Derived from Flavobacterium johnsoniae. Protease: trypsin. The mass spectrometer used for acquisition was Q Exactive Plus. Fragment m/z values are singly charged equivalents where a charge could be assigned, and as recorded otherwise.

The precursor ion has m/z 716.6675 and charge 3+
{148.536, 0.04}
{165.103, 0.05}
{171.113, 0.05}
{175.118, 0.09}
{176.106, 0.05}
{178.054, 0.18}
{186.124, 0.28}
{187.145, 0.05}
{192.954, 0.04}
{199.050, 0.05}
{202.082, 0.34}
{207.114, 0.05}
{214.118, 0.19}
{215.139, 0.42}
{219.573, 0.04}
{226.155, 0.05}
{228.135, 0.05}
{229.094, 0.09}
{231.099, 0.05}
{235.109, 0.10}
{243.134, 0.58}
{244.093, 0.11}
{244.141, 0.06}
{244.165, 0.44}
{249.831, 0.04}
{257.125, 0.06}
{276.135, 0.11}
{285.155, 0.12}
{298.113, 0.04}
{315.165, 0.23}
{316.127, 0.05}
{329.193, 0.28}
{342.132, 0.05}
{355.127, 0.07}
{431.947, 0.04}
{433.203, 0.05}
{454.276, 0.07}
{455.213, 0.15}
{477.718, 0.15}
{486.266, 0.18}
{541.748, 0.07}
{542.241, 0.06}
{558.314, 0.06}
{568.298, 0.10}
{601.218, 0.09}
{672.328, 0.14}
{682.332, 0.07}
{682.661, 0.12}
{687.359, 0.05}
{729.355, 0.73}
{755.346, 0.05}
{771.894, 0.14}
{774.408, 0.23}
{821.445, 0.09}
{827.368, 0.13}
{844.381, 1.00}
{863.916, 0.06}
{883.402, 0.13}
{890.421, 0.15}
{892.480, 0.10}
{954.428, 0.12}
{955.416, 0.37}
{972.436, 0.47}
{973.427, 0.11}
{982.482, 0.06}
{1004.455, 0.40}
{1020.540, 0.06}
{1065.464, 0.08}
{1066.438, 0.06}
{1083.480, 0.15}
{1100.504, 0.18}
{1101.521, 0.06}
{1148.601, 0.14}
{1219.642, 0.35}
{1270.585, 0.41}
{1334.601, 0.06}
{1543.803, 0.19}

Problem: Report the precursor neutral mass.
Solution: The neutral mass is 2146.981 Da, from (m/z − 1.00728) × 3.

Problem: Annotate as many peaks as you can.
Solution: 244.17 is y2 +PK | 486.27 is y4 +NQ | 672.33 is y6 +GE | 729.36 is y7 +G | 844.38 is y8 +D | 972.44 is y9 +Q | 1100.50 is y10 +Q | 1334.60 is y12 +SF | 243.13 is b2 +LE | 226.16 is y2-H2O | 954.43 is y9-H2O | 955.42 is y9-NH3 | 477.72 is y9-H2O^2+ | 1083.48 is y10-NH3 | 541.75 is y10-H2O^2+ | 542.24 is y10-NH3^2+ | 455.21 is b4-H2O | 568.30 is b5-H2O | 682.33 is b6-H2O | 215.14 is a2 | 202.08 is int(NS) | 207.11 is int(SF-CO) | 228.14 is int(IN) | 229.09 is int(NN) | 231.10 is int(ET) | 235.11 is int(SF) | 244.09 is int(QD) | 257.13 is int(QQ) | 276.14 is int(FQ) | 298.11 is int(NNS-H2O) | 316.13 is int(NNS)

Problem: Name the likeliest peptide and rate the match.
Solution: LEETINNSFQQDGGENQPK - very strong, 99%